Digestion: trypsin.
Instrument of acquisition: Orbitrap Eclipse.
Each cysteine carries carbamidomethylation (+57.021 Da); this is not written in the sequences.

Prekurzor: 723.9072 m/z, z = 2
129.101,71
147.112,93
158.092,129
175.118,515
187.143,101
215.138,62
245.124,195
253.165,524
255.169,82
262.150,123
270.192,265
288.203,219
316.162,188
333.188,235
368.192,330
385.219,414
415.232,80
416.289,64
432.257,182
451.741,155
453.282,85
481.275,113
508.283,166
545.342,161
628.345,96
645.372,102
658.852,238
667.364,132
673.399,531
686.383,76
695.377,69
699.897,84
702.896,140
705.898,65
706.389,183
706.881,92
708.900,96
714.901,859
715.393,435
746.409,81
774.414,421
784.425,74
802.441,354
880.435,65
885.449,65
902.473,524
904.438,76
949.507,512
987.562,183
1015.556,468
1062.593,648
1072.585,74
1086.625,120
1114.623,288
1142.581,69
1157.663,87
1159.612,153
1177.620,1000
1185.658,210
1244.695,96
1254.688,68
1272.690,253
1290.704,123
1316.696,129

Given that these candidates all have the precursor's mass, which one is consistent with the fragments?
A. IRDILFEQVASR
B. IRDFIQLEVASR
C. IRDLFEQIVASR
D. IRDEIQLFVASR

Chosen: C (IRDLFEQIVASR). Counting the matched b and y ions gives 15 for A, 16 for B, 22 for C and 14 for D.

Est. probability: 99%
Explained peaks: y10 1177.62 | p-H2O^2 714.90 | y9 1062.59 | y6 673.40 | b7 902.47 | b2-NH3 253.17 | y1 175.12 | y8 949.51 | b8 1015.56 | p-NH3^2 715.39 | b6 774.41 | b3 385.22 | y7 802.44 | b3-NH3 368.19 | b9 1114.62 | b2 270.19 | b11 1272.69 | y11-NH3^2 658.85 | y3 333.19 | b10 1185.66 | y2-NH3 245.12 | y3-NH3 316.16 | a8 987.56 | y4 432.26 | b8^2 508.28 | y5 545.34 | b7^2 451.74 | y10-H2O 1159.61 | y11^2 667.36 | y1-NH3 158.09 | y11-NH3 1316.70 | y2 262.15 | a9 1086.63 | b4-NH3 481.28 | b5 645.37 | b5-NH3 628.35 | a11 1244.70 | a10 1157.66 | y4-NH3 415.23 | y7-H2O 784.43 | b11-H2O 1254.69 | b7-NH3 885.45